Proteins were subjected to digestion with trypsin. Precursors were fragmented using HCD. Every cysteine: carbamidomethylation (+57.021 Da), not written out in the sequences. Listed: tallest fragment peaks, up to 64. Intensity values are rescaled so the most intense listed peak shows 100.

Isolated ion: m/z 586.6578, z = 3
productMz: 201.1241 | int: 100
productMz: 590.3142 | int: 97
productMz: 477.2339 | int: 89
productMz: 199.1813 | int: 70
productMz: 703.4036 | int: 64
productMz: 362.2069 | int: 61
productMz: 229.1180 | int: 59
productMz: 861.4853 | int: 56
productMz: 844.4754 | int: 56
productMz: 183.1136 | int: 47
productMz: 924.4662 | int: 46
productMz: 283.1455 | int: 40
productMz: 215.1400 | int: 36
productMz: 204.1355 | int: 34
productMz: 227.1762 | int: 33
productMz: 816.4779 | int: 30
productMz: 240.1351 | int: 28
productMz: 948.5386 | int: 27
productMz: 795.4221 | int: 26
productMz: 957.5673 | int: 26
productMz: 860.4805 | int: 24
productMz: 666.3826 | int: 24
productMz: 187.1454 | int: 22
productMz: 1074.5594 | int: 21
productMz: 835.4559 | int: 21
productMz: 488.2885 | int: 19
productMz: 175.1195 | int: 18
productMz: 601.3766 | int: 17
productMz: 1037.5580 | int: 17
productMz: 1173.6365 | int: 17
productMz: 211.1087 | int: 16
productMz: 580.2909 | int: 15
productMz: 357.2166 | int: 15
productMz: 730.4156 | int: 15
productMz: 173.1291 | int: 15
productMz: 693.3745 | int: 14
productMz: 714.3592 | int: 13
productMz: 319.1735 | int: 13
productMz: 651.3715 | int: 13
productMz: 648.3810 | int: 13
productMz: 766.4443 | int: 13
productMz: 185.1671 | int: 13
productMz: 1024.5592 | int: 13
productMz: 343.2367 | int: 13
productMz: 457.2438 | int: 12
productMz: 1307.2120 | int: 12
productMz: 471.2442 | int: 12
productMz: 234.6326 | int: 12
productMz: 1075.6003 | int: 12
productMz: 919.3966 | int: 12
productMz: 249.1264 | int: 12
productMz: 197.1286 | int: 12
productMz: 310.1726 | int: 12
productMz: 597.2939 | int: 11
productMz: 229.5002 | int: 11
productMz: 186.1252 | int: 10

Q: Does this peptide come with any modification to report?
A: Negative.

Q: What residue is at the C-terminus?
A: Residue: lysine (K).

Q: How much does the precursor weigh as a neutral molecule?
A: The calculation (m/z − 1.00728) × 3 returns 1756.952 Da.

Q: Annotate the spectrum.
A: 204.1355 y2, 362.2069 y4, 477.2339 y5, 590.3142 y6, 703.4036 y7, 816.4779 y8, 1074.5594 y10, 1173.6365 y11, 651.3715 y12^2+, 229.1180 b2, 186.1252 y2-18, 211.1087 b2-18, 310.1726 b3-18, 666.3826 b6-18, 795.4221 b7-18, 924.4662 b8-18, 1037.5580 b9-18, 201.1241 a2, 199.1813 II-28 internal, 227.1762 II internal, 357.2166 VEK internal, 471.2442 VEEI internal

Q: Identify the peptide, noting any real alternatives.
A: EVVEKVEEIIIDGTGK [almost certain]

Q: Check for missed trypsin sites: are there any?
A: 1 altogether: after K5.

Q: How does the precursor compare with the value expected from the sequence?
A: The computed m/z is 586.6559; the error is therefore +3.3 ppm.

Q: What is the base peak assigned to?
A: m/z 201.1241 is identified as a2, representing the first 2 residues (EV), charge 1+, minus CO.